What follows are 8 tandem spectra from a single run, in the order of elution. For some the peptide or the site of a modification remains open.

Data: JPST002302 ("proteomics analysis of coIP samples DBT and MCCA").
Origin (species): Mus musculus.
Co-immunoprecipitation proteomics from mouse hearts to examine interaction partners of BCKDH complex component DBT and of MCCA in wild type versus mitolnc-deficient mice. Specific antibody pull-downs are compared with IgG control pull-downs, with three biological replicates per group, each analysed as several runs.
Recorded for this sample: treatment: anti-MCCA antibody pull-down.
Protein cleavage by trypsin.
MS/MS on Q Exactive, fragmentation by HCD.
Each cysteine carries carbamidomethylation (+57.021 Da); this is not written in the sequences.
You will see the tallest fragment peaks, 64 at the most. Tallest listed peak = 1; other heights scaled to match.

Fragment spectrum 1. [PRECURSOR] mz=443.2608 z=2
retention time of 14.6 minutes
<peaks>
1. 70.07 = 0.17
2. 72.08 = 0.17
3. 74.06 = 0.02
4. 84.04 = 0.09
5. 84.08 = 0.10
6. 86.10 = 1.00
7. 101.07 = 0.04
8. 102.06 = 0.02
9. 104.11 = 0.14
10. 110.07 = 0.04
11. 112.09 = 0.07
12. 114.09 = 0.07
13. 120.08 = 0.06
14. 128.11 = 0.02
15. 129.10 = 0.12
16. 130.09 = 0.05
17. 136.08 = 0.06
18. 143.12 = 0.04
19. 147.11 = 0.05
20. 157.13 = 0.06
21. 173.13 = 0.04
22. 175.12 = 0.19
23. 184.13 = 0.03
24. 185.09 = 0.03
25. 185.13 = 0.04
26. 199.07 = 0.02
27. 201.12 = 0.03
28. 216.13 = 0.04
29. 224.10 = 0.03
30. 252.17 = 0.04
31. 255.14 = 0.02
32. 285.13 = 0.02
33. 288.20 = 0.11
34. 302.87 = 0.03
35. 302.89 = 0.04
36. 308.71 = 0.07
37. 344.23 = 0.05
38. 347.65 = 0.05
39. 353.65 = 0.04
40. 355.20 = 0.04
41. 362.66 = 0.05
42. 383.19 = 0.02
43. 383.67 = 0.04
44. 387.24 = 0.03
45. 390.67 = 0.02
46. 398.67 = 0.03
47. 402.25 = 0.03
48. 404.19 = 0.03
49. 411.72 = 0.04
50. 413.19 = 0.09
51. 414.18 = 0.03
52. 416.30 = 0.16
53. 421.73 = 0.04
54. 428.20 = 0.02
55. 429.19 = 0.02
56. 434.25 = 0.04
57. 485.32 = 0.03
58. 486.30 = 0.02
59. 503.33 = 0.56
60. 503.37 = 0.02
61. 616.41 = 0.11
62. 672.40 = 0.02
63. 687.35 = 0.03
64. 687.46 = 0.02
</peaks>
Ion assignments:
175.12 → y1 +R
288.20 → y2 +L
416.30 → y3 +K
503.33 → y4 +S
252.17 → y4²⁺
616.41 → y5 +L
308.71 → y5²⁺
344.23 → y6²⁺ +A
199.07 → b2 +[Gln->pyro-Glu]-QS
383.19 → b4 +AL
485.32 → y4-H2O
486.30 → y4-NH3
84.04 → a1
355.20 → a4
434.25 → prec-H2O²⁺
157.13 → int(AL-CO)
173.13 → int(LS-CO)
185.13 → int(AL)
201.12 → int(LS)
216.13 → int(SK)
84.08 → imm K-NH3
86.10 → imm L/I
101.07 → imm Q
112.09 → imm R-NH3
Top hit: [Gln->pyro-Glu]-QSALSKLR [high, 99%]
PTMs: cyclisation to pyroglutamate on the N-terminus; Calculated monoisotopic mass: 884.5080 Da; Backbone bonds with an ion: 6 of 7; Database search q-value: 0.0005

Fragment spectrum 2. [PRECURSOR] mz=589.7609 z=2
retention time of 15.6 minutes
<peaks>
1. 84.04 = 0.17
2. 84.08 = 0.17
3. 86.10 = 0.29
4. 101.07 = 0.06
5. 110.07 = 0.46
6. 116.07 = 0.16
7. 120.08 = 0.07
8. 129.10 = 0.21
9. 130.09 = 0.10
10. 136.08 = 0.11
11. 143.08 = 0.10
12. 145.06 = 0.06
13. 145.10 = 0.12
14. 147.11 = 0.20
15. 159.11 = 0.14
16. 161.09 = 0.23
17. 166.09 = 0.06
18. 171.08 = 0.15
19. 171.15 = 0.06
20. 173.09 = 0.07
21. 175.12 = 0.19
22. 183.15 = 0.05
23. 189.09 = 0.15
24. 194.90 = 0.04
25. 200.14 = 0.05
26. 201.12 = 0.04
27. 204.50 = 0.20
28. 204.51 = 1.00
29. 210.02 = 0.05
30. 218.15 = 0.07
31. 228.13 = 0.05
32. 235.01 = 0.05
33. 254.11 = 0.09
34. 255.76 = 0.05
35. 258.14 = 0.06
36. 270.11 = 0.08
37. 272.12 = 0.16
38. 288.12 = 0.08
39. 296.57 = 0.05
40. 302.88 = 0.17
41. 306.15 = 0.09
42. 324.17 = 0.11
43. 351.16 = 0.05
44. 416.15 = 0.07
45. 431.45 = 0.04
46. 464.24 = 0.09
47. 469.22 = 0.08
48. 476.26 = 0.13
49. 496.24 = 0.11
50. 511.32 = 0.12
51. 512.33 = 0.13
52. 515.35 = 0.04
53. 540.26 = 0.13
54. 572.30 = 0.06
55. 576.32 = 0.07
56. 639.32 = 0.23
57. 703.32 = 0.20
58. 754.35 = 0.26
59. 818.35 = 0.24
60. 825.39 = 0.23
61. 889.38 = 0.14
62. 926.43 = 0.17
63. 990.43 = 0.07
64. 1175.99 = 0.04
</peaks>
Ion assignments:
175.12 → y1 +R
469.22 → y3 +M[Oxidation]F
540.26 → y4 +A
703.32 → y5 +Y
818.35 → y6 +D
889.38 → y7 +A
990.43 → y8 +T
189.09 → b2 +TS
476.26 → y4-CH4SO
639.32 → y5-CH4SO
754.35 → y6-CH4SO
825.39 → y7-CH4SO
926.43 → y8-CH4SO
171.08 → b2-H2O
272.12 → b3-H2O
161.09 → a2
270.11 → int(TAD-H2O)
288.12 → int(TAD)
120.08 → imm F
136.08 → imm Y
Top hit: TSTADYAM[Oxidation]FR [high, 99%]
PTMs: oxidation on M8; Calculated monoisotopic mass: 1177.5074 Da; Backbone bonds with an ion: 7 of 9; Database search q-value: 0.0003

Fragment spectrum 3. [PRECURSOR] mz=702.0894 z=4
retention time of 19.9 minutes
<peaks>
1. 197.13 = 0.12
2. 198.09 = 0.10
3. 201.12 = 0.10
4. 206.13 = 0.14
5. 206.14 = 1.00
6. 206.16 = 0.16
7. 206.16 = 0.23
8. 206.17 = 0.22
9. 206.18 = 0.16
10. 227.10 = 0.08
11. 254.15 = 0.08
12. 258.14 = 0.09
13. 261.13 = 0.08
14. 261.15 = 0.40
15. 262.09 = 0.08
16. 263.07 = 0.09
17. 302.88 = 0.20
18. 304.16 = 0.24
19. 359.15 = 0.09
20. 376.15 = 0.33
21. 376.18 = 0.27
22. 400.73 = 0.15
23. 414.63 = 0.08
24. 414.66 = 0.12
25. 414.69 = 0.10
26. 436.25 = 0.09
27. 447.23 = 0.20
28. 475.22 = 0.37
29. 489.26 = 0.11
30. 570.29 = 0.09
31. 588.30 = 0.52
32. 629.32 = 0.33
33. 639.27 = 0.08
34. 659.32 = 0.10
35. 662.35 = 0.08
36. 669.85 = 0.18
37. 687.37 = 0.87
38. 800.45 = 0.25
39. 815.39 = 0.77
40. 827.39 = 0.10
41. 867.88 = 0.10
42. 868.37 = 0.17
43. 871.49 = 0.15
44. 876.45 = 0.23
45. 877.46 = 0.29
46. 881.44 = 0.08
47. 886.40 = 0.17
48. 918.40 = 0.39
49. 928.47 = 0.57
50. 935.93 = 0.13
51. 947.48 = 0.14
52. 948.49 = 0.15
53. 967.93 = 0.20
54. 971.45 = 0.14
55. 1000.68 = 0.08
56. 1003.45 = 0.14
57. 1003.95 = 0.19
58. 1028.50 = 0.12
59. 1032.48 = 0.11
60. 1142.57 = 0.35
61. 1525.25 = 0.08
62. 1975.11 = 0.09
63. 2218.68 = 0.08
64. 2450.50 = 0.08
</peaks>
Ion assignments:
261.15 → y2 +NK
376.18 → y3 +D
489.26 → y4 +I
867.88 → y14²⁺
918.40 → y15²⁺ +T
967.93 → y16²⁺ +V
1003.45 → y17²⁺ +A
475.22 → b5
588.30 → b6 +I
687.37 → b7 +V
800.45 → b8 +I
400.73 → b8²⁺
871.49 → b9 +A
436.25 → b9²⁺
359.15 → y3-NH3
815.39 → y7-CH4SO
886.40 → y15-CH4SO²⁺
935.93 → y16-CH4SO²⁺
570.29 → b6-H2O
868.37 → y14²⁺ M+1
1003.95 → y17²⁺ M+1
Top hit: SGKSDIVIAVTYNRDGSYDM[Oxidation]QIDNK [fairly high, 90%]
PTMs: oxidation on M20; Calculated monoisotopic mass: 2804.3287 Da; Backbone bonds with an ion: 10 of 24; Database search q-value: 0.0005

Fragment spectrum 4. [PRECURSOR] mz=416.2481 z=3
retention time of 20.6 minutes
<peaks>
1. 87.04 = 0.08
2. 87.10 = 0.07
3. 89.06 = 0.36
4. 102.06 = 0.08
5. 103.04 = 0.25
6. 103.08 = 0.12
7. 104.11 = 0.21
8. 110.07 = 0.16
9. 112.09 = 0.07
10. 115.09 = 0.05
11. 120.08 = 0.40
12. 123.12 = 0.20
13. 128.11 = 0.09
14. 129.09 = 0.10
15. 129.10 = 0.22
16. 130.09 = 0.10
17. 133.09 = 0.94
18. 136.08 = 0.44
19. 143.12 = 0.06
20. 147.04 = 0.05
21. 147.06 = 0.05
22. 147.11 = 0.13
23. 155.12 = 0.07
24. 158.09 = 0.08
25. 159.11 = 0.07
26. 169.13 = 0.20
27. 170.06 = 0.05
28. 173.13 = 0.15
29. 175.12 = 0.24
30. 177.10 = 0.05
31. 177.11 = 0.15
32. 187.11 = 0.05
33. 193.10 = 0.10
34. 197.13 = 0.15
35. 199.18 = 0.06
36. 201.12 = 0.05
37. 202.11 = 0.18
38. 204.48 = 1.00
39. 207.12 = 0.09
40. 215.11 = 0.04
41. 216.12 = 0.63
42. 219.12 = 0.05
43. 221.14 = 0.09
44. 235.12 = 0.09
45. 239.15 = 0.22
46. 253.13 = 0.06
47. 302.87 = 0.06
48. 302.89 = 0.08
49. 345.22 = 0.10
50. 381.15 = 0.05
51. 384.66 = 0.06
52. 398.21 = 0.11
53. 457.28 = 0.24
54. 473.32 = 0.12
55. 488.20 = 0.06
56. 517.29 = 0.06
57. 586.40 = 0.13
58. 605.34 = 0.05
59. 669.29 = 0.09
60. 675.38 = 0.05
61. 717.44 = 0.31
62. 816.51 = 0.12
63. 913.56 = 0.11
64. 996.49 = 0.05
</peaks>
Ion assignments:
175.12 → y1 +R
345.22 → y3 +AV
473.32 → y4 +K
586.40 → y5 +I
717.44 → y6 +M
816.51 → y7 +V
913.56 → y8 +P
457.28 → y8²⁺
158.09 → y1-NH3
143.12 → a2
112.09 → imm R-NH3
136.08 → imm Y
Top hit: IGYPVMIKAVR [high, 99%]
PTMs: none; Calculated monoisotopic mass: 1245.7267 Da; Backbone bonds with an ion: 7 of 10; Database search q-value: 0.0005

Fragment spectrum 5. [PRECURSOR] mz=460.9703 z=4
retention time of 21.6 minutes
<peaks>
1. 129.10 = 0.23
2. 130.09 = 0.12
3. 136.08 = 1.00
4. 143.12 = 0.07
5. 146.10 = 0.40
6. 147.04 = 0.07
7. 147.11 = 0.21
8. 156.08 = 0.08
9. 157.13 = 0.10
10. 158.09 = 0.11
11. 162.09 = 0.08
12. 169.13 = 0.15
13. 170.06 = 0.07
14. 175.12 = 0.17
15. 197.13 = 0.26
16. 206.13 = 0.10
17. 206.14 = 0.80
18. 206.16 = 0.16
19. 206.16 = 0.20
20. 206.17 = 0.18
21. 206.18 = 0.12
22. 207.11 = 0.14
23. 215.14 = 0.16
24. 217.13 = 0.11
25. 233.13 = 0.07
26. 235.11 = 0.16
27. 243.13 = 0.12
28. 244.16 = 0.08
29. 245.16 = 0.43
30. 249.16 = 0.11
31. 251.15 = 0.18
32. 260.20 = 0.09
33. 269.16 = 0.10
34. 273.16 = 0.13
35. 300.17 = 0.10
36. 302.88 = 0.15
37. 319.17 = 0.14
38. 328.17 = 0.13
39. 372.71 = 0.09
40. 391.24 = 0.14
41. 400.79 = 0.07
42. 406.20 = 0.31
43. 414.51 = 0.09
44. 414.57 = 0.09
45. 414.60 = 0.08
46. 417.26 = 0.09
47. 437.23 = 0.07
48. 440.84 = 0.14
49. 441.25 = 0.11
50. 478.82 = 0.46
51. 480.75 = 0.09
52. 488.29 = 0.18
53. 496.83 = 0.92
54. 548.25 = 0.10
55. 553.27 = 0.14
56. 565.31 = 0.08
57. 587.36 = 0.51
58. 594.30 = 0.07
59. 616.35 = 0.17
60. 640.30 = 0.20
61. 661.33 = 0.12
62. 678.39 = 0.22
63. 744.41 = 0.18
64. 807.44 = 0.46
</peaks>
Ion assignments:
175.12 → y1 +R
319.17 → y3 +SG
406.20 → y4 +S
553.27 → y5 +F
640.30 → y6 +S
251.15 → b2 +LH
158.09 → y1-NH3
Top hit: LHTQDQFSPFSFSSGR [fairly high, 90%]
PTMs: none; Calculated monoisotopic mass: 1839.8540 Da; Backbone bonds with an ion: 6 of 15; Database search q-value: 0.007

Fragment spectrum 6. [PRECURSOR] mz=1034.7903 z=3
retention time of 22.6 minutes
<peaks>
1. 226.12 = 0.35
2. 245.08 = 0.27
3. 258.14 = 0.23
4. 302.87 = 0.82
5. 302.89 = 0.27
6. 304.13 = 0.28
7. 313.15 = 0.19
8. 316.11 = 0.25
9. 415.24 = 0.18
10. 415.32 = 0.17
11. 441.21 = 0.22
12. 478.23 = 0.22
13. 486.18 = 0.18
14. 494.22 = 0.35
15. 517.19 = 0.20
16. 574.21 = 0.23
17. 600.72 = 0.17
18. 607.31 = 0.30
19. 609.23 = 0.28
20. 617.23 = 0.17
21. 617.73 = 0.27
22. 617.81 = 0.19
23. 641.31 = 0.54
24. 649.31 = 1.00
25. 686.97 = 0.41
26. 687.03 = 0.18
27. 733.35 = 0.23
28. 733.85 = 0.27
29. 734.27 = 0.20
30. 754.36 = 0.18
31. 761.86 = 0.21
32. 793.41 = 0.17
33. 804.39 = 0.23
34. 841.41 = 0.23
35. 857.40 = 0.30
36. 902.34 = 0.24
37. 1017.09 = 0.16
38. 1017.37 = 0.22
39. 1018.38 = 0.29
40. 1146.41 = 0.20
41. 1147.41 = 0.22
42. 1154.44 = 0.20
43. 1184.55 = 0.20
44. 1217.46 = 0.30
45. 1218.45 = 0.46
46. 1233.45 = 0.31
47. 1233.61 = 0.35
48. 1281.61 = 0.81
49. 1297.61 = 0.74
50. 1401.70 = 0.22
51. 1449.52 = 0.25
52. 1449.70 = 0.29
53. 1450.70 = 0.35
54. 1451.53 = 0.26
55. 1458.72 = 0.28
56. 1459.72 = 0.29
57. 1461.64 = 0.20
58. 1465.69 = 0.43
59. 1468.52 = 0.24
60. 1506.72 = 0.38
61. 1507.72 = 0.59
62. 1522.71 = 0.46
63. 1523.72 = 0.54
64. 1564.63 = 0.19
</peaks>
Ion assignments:
494.22 → y4
607.31 → y5 +L
857.40 → y7 +SY
1297.61 → y11
649.31 → y11²⁺
1465.69 → y13 +PA
733.35 → y13²⁺
1522.71 → y14 +G
761.86 → y14²⁺
486.18 → b4
902.34 → b8
1017.37 → b9 +D
1146.41 → b10 +E
1217.46 → b11 +A
609.23 → b11²⁺
734.27 → b13²⁺ +YS
258.14 → y2-H2O
793.41 → y7-CH4SO
1233.61 → y11-CH4SO
1401.70 → y13-CH4SO
1458.72 → y14-CH4SO
600.72 → b11-NH3²⁺
1449.52 → b13-H2O
226.12 → int(GPA)
313.15 → int(PSQ)
316.11 → int(ADE)
441.21 → int(PSQQ)
733.85 → y13²⁺ M+1
1147.41 → b10 M+1
1459.72 → y14-CH4SO M+1
1523.72 → y14 M+1
Top hit: NSM[Oxidation]HVDMADEAYSIGPAPSQQSYLAM[Oxidation]EK [medium, 80%]; NSMHVDM[Oxidation]ADEAYSIGPAPSQQSYLAM[Oxidation]EK [very low, 5%]
Positional isomers that this scan does not fully resolve.

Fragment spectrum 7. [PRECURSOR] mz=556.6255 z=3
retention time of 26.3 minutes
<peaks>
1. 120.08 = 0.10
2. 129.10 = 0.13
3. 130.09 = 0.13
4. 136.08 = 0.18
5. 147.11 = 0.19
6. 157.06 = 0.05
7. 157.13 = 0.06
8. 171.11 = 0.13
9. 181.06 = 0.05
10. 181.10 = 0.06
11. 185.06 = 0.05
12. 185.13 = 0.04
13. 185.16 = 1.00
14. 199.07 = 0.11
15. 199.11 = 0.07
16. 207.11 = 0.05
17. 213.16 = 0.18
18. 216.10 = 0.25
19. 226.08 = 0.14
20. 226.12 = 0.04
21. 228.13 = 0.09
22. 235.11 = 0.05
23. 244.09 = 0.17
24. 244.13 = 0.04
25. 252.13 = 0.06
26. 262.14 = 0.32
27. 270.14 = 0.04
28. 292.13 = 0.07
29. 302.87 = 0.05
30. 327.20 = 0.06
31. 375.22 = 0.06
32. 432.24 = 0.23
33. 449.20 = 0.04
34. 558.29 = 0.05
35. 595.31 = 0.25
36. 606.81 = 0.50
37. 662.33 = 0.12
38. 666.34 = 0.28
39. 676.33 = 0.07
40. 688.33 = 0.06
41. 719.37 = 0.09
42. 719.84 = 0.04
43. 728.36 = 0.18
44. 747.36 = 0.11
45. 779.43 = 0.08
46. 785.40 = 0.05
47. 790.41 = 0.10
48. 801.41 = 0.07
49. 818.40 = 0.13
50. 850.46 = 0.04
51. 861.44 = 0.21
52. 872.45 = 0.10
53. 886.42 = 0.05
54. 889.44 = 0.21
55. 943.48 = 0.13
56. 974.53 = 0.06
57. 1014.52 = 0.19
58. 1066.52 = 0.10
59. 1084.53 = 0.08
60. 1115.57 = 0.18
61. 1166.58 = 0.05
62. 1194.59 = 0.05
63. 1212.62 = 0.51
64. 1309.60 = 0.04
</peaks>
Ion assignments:
147.11 → y1 +K
262.14 → y2 +D
1212.62 → y10
606.81 → y10²⁺
728.36 → y12²⁺ +NE
213.16 → b2 +VL
327.20 → b3 +N
129.10 → y1-H2O
130.09 → y1-NH3
244.13 → y2-H2O
662.33 → y11-H2O²⁺
719.84 → y12-NH3²⁺
185.16 → a2
216.10 → int(NE-CO)
226.08 → int(NE-H2O)
228.13 → int(LN)
244.09 → int(NE)
136.08 → imm Y
Top hit: VLNEDRYSSTIKDK [fairly high, 90%]
PTMs: none; Calculated monoisotopic mass: 1666.8526 Da; Backbone bonds with an ion: 5 of 13; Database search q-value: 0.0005

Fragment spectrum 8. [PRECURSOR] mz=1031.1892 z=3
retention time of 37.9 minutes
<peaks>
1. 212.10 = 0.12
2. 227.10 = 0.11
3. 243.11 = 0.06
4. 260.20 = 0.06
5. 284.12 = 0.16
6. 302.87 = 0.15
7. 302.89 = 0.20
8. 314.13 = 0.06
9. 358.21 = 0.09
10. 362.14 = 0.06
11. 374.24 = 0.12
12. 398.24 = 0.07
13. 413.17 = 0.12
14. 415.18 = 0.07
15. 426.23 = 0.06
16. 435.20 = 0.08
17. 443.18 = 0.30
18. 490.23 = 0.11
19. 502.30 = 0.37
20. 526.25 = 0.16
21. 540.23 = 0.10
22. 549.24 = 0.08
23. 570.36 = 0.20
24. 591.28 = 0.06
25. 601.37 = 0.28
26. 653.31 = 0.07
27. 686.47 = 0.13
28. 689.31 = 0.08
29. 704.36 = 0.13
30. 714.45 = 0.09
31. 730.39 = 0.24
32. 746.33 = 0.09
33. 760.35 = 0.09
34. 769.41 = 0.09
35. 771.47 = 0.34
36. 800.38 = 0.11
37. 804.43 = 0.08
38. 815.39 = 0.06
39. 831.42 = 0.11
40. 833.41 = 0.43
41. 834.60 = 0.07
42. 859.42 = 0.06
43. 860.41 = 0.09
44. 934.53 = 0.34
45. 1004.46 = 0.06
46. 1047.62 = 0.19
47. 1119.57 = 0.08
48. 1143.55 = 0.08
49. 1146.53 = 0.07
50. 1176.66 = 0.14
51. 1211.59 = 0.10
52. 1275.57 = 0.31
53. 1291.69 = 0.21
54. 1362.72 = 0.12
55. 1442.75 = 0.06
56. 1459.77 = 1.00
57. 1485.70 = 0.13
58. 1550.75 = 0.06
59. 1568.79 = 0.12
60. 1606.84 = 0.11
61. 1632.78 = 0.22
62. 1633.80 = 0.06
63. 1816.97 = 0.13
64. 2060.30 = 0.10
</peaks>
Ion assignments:
260.20 → y2 +LK
374.24 → y3 +N
502.30 → y5 +GA
601.37 → y6 +V
714.45 → y7 +I
771.47 → y8 +G
934.53 → y9 +Y
1047.62 → y10 +L
1176.66 → y11 +E
1291.69 → y12 +D
1362.72 → y13 +A
1459.77 → y14 +P
730.39 → y14²⁺
1606.84 → y15 +F
1816.97 → y17 +PL
490.23 → b4
591.28 → b5 +T
704.36 → b6 +I
833.41 → b7 +E
1146.53 → b10 +PSE
1275.57 → b11 +E
1485.70 → b13 +PL
1632.78 → b14 +F
1442.75 → y14-NH3
426.23 → b4-CH4SO
769.41 → b7-CH4SO
815.39 → b7-H2O
1568.79 → b14-CH4SO
227.10 → int(EP)
243.11 → int(GAN)
284.12 → int(PAD)
314.13 → int(EPS)
358.21 → int(PLF)
362.14 → int(M[Oxidation]DV)
413.17 → int(PADE)
443.18 → int(EPSE)
526.25 → int(PADEL)
540.23 → int(PSEEP)
653.31 → int(PSEEPL)
689.31 → int(PADELY)
Top hit: KM[Oxidation]DVTIEPSEEPLFPADELYGIVGANLK [high, 99%]
PTMs: oxidation on M2; Calculated monoisotopic mass: 3090.5471 Da; Backbone bonds with an ion: 19 of 27; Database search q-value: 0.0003